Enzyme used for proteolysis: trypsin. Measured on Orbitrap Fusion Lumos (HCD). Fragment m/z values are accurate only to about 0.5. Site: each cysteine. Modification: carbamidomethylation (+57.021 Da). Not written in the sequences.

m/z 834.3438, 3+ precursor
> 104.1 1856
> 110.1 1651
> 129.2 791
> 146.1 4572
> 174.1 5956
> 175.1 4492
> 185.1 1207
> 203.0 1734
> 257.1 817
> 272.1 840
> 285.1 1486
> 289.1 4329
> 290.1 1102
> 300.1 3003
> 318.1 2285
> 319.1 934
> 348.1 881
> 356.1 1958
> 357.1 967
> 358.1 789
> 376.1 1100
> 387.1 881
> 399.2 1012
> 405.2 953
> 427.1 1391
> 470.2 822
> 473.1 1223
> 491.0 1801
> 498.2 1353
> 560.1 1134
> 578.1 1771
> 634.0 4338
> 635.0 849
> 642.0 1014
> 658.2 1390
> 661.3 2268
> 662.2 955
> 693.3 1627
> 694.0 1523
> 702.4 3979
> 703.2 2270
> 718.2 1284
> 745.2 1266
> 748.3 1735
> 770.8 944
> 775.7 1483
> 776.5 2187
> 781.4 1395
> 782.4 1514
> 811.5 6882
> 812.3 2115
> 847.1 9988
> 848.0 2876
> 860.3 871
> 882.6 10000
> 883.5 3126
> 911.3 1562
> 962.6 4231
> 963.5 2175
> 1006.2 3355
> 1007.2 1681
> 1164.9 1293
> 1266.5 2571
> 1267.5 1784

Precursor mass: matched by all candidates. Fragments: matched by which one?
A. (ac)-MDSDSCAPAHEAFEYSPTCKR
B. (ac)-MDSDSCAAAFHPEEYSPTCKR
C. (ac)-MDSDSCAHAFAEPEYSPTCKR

Result: B, (ac)-MDSDSCAAAFHPEEYSPTCKR.

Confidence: 99%
Fragment assignments:
y15++: 882.6
y14++: 847.1
y13++: 811.5
b1: 174.1
a1: 146.1
y10++: 634.0
b2: 289.1
y16++: 962.6
y11++: 702.4
y17++: 1006.2
y10: 1266.5
y5: 661.3
imm. M: 104.1
b4: 491.0
y10 M+1: 1267.5
b5: 578.1
y6: 748.3
imm. H: 110.1
y11-H2O++: 693.3
y7: 911.3
y12++: 775.7
y20++: 1164.9
b4-H2O: 473.1
b5-H2O: 560.1
b3: 376.1
y16+++: 642.0
y5 M+1: 662.2
a3: 348.1